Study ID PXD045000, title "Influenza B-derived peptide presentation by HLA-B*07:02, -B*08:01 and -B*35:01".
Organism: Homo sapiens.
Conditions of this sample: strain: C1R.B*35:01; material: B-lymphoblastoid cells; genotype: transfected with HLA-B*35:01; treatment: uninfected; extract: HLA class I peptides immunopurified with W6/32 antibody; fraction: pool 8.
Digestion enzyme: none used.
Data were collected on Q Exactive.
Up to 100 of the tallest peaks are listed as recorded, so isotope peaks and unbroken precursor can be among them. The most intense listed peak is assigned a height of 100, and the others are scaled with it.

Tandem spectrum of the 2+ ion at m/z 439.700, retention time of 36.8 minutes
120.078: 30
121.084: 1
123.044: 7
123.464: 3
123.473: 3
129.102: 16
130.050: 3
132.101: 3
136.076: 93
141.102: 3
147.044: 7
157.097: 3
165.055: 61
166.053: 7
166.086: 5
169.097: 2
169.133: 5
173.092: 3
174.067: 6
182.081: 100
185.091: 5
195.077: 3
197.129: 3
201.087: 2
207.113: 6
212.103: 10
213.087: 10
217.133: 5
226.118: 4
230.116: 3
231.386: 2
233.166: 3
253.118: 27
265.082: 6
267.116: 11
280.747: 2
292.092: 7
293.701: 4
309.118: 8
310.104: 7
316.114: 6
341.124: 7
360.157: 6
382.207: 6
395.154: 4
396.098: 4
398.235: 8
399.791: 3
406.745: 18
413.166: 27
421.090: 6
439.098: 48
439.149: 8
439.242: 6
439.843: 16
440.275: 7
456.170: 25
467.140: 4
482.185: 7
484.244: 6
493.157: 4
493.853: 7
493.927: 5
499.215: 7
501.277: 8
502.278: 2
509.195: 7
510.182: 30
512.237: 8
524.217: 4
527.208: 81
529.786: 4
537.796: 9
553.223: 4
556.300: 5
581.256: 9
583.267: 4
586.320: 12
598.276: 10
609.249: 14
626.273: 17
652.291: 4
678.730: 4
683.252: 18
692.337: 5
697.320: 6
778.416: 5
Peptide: NPDEAVAY
Reliability: confident
Competing matches: none close
Modifications: none
Chemical formula: C38H55N9O15
Theoretical neutral mass: 877.3818 Da
Share of listed intensity explained: 49%
Bonds covered: 5 of 7
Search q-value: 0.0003
Explained peaks: 182.08 (y1) | 253.12 (y2) | 212.10 (b2) | 456.17 (b4) | 527.21 (b5) | 626.27 (b6) | 697.32 (b7) | 195.08 (b2-NH3) | 309.12 (b3-H2O) | 310.10 (b3-NH3) | 509.20 (b5-H2O) | 510.18 (b5-NH3) | 609.25 (b6-NH3) | 499.22 (a5) | 173.09 (internal EA-CO) | 185.09 (internal PD-CO) | 201.09 (internal EA) | 213.09 (internal PD) | 316.11 (internal DEA) | 413.17 (internal PDEA) | 512.24 (internal PDEAV) | 136.08 (imm Y)